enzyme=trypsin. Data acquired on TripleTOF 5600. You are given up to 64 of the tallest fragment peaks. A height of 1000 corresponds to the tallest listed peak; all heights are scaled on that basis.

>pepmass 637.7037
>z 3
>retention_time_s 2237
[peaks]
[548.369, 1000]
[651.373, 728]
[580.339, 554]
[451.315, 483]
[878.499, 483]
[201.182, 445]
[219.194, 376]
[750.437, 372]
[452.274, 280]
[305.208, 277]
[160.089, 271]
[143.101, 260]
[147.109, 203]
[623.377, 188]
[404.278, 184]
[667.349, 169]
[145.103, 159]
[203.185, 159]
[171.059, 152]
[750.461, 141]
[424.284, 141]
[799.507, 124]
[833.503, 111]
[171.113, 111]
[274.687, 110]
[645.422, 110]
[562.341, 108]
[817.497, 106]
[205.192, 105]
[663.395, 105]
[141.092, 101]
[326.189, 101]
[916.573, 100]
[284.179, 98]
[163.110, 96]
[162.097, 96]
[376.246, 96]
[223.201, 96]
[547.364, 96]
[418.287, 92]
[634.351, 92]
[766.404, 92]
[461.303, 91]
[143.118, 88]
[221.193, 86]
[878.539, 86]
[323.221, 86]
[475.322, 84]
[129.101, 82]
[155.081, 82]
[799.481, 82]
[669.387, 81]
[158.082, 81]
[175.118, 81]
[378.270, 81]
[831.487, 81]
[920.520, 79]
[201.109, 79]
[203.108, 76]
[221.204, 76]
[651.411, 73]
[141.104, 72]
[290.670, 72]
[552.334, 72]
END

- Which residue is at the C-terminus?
  Lysine (K).

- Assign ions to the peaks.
  451.315: y1, 548.369: y2, 274.687: y2^2, 663.395: y3, 833.503: y5, 920.520: y6, 452.274: b1, 580.339: b2, 651.373: b3, 750.437: b4, 878.499: b5, 634.351: b3-17, 424.284: a1, 623.377: a3, 143.118: int. AV-28, 171.113: int. AV, 305.208: intact tag

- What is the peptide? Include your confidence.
  [iTRAQ8plex]-FQAVQISGLDPK[iTRAQ8plex] - almost certain, 99%